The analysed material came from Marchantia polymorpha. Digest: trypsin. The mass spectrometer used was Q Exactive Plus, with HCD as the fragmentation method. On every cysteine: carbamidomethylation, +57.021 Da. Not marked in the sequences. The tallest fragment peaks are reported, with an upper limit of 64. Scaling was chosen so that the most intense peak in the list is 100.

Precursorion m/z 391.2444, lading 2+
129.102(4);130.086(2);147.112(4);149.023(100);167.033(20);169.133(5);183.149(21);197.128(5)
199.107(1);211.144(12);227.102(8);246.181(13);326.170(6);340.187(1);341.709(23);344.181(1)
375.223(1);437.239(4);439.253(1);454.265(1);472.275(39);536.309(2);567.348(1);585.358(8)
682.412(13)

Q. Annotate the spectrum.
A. 129.102 y_1-H2O+ | 130.086 y_1-NH3+ | 147.112 y_1+ | 169.133 a_2+ | 197.128 b_2+ | 246.181 y_2+ | 326.170 int. PEV | 340.187 int. LPE | 341.709 y_6++ | 375.223 y_3+ | 437.239 int. PLPE | 439.253 int. LPEV | 454.265 y_4-H2O+ | 472.275 y_4+ | 536.309 b_5+ | 567.348 y_5-H2O+ | 585.358 y_5+ | 682.412 y_6+

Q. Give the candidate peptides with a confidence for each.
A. VPLPEVK - near certain, 99%

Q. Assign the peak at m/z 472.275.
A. The signal at m/z 472.275 is annotated y_4+: the last 4 residues (PEVK), charge 1+.

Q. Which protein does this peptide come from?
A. CS domain-containing protein (AXG93_1440s1080, A0A176W3G8), residues 117 to 123.

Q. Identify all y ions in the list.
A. y1, y2, y3, y4, y5 and y6.